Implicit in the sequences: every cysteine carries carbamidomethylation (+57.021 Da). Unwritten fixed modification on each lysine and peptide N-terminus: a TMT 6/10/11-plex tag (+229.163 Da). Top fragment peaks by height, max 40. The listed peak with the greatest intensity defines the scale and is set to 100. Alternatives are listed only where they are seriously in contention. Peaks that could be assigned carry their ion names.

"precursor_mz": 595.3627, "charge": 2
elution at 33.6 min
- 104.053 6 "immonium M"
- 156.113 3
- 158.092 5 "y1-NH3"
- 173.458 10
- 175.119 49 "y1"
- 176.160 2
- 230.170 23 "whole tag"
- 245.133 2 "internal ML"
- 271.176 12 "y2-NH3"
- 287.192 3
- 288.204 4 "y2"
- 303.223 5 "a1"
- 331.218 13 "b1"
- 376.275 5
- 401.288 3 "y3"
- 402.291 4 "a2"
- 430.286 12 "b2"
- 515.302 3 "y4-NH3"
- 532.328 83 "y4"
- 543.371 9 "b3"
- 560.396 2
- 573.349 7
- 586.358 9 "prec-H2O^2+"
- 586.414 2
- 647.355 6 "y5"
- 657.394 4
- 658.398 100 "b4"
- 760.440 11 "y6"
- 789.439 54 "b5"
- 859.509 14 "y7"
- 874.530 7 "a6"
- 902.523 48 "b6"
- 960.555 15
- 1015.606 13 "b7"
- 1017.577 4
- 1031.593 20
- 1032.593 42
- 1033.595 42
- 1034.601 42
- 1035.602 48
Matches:
1) TVLDMLIR (prob. 99%)
PTMs: only the fixed ones
Chemical formula: C50[13C]4H97N12[15N]O14S
Theoretical neutral mass: 1188.7103 Da
Matched intensity: 66%
Bond coverage: 7 of 7
Protein: Radial spoke head protein 3 homolog (RSPH3, Q86UC2)
Taxon: Homo sapiens
Observed mass: 1188.711 Da
Stretches of unproven order: none

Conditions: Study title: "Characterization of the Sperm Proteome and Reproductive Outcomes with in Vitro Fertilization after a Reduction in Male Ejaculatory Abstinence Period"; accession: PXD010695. The material is from Homo sapiens. The digesting enzyme was trypsin. MS2 spectra: HCD, acquired on Orbitrap Fusion.